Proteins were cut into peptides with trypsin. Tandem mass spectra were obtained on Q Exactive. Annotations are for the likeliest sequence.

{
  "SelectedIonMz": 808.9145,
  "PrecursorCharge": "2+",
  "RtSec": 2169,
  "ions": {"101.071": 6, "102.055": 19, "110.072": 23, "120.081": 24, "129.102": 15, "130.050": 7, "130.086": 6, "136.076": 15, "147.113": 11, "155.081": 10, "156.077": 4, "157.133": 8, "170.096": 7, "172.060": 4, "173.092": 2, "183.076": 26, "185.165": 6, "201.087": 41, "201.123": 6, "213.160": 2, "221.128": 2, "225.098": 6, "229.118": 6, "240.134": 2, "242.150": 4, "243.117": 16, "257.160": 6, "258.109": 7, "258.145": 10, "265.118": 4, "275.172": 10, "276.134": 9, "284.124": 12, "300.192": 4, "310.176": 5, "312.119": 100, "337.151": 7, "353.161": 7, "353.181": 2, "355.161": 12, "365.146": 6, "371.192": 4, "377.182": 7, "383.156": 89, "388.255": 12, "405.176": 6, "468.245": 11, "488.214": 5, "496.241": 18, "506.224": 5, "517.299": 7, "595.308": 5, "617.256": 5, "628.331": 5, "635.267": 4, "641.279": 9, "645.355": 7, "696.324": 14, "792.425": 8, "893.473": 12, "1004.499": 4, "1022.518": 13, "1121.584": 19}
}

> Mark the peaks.
y(1)+ +K = 147.113 | y(2)+ +Q = 275.172 | y(3)+ +L = 388.255 | y(4)+ +E = 517.299 | y(5)+ +Q = 645.355 | y(6)+ +F = 792.425 | y(7)+ +T = 893.473 | y(8)+ +E = 1022.518 | y(9)+ +V = 1121.584 | b(2)+ +[Gln->pyro-Glu]-QA = 183.076 | b(3)+ +E = 312.119 | b(4)+ +A = 383.156 | b(5)+ +I = 496.241 | b(6)+ +V = 595.308 | y(1)-H2O+ = 129.102 | y(1)-NH3+ = 130.086 | y(2)-H2O+ = 257.160 | y(2)-NH3+ = 258.145 | y(5)-NH3+ = 628.331 | y(8)-H2O+ = 1004.499 | b(4)-H2O+ = 365.146 | a(2)+ = 155.081 | a(3)+ = 284.124 | a(4)+ = 355.161 | a(5)+ = 468.245 | int. AE-CO = 173.092 | int. IV-CO = 185.165 | int. AE = 201.087 | int. VE-CO = 201.123 | int. IV = 213.160 | int. VE = 229.118 | int. LQ = 242.150 | int. QE = 258.109 | int. FQ = 276.134 | int. QEL-H2O = 353.181 | int. QEL = 371.192 | int. TFQ = 377.182 | int. FQE = 405.176 | int. ETFQ = 506.224 | imm Q = 101.071 | imm E = 102.055 | imm F = 120.081

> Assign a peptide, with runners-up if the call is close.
{"[Gln->pyro-Glu]-QAEAIVETFQELQK": 0.99}

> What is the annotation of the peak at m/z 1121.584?
m/z 1121.584 is y(9)+: the last 9 residues (VETFQELQK), charge 1+.

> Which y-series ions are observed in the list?
y1, y2, y3, y4, y5, y6, y7, y8 and y9.

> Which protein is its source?
Apolipoprotein B (APOB, A0A3Q2HRX3), residues 316 to 329.

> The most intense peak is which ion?
m/z 312.119 is labelled b(3)+, which refers to the first 3 residues (QAE), charge 1+.